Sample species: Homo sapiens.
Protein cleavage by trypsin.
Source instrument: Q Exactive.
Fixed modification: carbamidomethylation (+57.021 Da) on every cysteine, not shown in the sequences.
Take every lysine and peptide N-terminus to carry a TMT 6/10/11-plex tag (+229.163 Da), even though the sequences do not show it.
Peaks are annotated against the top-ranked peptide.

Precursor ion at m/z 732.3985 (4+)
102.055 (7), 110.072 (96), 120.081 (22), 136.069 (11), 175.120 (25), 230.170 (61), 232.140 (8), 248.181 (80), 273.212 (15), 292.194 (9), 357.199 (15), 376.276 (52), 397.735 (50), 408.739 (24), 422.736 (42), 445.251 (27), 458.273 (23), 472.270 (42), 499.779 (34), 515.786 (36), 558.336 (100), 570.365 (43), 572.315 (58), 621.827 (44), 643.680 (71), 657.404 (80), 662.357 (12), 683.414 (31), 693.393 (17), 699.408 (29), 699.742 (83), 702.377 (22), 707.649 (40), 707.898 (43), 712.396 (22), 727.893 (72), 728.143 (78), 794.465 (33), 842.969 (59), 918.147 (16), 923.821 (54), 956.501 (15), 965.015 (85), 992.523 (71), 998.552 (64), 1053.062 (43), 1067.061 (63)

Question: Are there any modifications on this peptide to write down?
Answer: No.

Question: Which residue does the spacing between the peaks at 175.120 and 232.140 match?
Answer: gap=57.020; residue=glycine (G); residue mass=57.021

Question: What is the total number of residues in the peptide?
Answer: It contains 22 residues.

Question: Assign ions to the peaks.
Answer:
| m/z | ion |
|---|---|
| 110.072 | H immonium |
| 120.081 | F immonium |
| 175.120 | y1 |
| 230.170 | whole tag |
| 232.140 | y2 |
| 397.735 | y7++ |
| 422.736 | b5++ |
| 445.251 | y4 |
| 472.270 | b6++ |
| 499.779 | y9++ |
| 515.786 | b7++ |
| 558.336 | y5 |
| 572.315 | b11+++ |
| 621.827 | b9++ |
| 643.680 | b13+++ |
| 657.404 | y6 |
| 727.893 | precursor-H2O++++ |
| 728.143 | precursor-NH3++++ |
| 794.465 | y7 |
| 842.969 | y13++ |
| 956.501 | b13-NH3++ |
| 965.015 | b13++ |
| 992.523 | y16++ |
| 998.552 | y9 |
| 1067.061 | b15++ |

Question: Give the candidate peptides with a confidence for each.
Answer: {"RICNAVSPDKDVDGFHVINVGR": "secure"}

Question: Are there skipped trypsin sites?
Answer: Uncut after R1 and K10; total 2.